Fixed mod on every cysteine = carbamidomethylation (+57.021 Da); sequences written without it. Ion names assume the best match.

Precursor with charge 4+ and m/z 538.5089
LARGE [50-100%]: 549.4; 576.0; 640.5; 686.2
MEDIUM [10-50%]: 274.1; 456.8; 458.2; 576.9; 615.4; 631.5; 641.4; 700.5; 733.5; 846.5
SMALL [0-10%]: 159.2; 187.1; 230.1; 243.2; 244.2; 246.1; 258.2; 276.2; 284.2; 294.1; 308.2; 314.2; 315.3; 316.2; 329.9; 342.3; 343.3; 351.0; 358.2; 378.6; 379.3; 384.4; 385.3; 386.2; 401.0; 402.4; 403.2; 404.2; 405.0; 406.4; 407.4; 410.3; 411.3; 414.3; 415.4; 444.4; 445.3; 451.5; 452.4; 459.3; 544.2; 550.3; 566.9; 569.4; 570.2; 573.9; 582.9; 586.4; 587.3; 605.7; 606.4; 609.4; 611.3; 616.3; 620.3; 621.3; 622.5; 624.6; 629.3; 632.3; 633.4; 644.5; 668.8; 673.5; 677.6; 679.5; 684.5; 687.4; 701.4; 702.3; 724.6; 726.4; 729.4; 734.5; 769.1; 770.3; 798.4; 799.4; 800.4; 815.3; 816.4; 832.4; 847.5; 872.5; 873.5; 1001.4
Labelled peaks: y2 (274.1), y4 (458.2), y5 (586.4), y6 (700.5), y10++ (576.0), y11++ (640.5), y12++ (733.5), y13++ (769.1), b4 (544.2), b6 (686.2), b7 (872.5), b8 (1001.4), y10-H2O++ (566.9), y11-H2O++ (631.5), b5 or y16+++ (615.4), immonium W (159.2), y4 iso1 (459.3), b6 iso1 (687.4), b7 iso1 (873.5)
Top hit: FCHVAAWEYTGENKPSVR
Match confidence: 99%
PTMs: only the fixed ones
Formula: C96H139N27O28S
Theoretical neutral mass: 2150.0004 Da
Error: +2.8 ppm
Explained intensity: 48%
Backbone bonds with an ion: 9 of 17
Organism: Bdellovibrio bacteriovorus
Neutral mass: 2150.006 Da
Order not shown by the fragments: F1-V4, Y9-E12, P15-S16, V17-R18

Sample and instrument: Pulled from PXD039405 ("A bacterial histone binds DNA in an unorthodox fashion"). Recorded for this sample: organism: Bdellovibrio bacteriovorus; material: cells; extract: sucrose gradient top fraction (soluble cytosolic proteins); method: LTQ Orbitrap Velos, CID, 120 min stepped gradient. Protein digestion was performed with trypsin. Fragmentation: CID. Expect fragment mass errors of up to 0.5 m/z.